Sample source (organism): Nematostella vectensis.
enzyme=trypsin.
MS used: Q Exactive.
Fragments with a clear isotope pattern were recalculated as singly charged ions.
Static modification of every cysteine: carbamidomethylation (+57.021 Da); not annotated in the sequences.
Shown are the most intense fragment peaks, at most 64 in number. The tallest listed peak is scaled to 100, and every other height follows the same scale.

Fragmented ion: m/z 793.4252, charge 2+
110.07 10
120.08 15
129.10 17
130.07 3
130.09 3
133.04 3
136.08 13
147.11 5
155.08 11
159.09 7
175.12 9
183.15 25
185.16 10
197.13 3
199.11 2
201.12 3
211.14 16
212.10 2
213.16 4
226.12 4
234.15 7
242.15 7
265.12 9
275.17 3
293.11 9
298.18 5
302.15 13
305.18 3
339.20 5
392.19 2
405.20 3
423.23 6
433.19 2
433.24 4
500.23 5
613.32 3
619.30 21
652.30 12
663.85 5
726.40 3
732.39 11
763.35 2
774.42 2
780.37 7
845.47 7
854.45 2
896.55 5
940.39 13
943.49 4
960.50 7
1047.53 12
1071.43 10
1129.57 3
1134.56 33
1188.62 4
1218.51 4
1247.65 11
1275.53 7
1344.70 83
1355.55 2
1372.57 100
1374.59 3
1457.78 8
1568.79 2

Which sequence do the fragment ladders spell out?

The 2+ precursor at m/z 793.4252 corresponds to a neutral mass of 1584.836 Da.

y series read C-terminus first; origin at water plus a proton (19.018):
y1 147.11: +128.09 = K
y2 234.15: +87.04 = S
y3 305.18: +71.03 = A
y4 433.24: +128.06 = Q
y(n) 619.30: +186.06 = perhaps W, or A + D, or E + G (order unknown)
y(n) 732.39: +113.09 = L/I
y(n) 845.47: +113.08 = L/I
y(n) 960.50: +115.03 = D
y(n) 1047.53: +87.03 = S
y(n) 1134.56: +87.03 = S
y(n) 1247.65: +113.09 = L/I
y(n) 1344.70: +97.05 = P
y(n) 1457.78: +113.08 = L/I
From: last y ion; to: whole peptide (MH+); difference: 128.06 = perhaps Q, or A + G (order unknown)

b-ion ladder, read starting at the N-terminus, from a single proton (1.007):
b(n) 242.15: +241.14 = perhaps L/I + Q (order unknown)
b(n) 339.20: +97.05 = P

Together the steps give {128.06}LPLSSDLL{186.06}QASK, with each open stretch written as its mass. Leu and Ile weigh the same, so both are written L.

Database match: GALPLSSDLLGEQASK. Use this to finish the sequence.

GA weighs 128.059, for the gap of 128.06.
GE weighs 186.064, for the gap of 186.06.
Peptide mass: 1584.836 Da (calculated).

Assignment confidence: secure, 99%
Fragment assignments: {"y1-H2O": 129.10, "y1-NH3": 130.09, "y1": 147.11, "y2": 234.15, "b3": 242.15, "int(PLS)": 298.18, "y3": 305.18, "b4": 339.20, "y8^2": 423.23, "y4": 433.24, "int(PLSSD)": 500.23, "y6": 619.30, "y13-H2O^2": 663.85, "y7": 732.39, "y8": 845.47, "y9": 960.50, "y10": 1047.53, "y11": 1134.56, "y12": 1247.65, "y13": 1344.70, "y14": 1457.78}